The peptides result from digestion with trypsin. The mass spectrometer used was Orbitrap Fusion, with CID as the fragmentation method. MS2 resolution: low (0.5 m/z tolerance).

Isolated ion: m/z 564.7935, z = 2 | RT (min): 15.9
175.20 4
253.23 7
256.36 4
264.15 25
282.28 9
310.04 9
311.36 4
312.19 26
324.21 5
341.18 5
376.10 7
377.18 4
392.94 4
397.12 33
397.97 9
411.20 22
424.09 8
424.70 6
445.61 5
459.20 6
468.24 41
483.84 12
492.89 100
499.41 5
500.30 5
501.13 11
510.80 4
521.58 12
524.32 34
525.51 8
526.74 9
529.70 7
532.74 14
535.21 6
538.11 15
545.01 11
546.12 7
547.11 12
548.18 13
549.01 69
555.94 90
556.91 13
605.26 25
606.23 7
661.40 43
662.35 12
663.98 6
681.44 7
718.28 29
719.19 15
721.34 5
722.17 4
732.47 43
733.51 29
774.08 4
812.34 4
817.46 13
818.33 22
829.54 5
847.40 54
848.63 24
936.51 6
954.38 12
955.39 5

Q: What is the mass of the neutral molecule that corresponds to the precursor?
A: First m/z − 1.00728, then × 2: 1127.572 Da.

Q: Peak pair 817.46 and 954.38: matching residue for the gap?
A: The interval measures 136.92 and matches histidine (H), residue mass 137.06.

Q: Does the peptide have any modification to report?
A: The answer is no.

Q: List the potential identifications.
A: SGHDAHLVHR (secure, 99%)

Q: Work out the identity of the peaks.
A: 175.20 y1 | 312.19 y2 | 411.20 y3 | 524.32 y4 | 661.40 y5 | 732.47 y6 | 847.40 y7 | 492.89 y8++ | 397.12 b4 | 468.24 b5 | 605.26 b6 | 718.28 b7 | 817.46 b8 | 954.38 b9 | 829.54 y7-H2O | 264.15 b3-H2O | 936.51 b9-H2O | 555.94 parent-H2O++ | 397.97 b4 M+1 | 525.51 y4 M+1 | 606.23 b6 M+1 | 662.35 y5 M+1 | 719.19 b7 M+1 | 955.39 b9 M+1

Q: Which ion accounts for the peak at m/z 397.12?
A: What appears at m/z 397.12 is b4, namely the first 4 residues (SGHD), charge 1+.

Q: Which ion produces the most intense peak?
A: mz=492.89; ion=y8++; description=the last 8 residues (HDAHLVHR), charge 2+

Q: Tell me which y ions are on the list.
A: y1, y2, y3, y4, y5, y6, y7 and y8.

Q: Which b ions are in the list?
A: b4, b5, b6, b7, b8 and b9.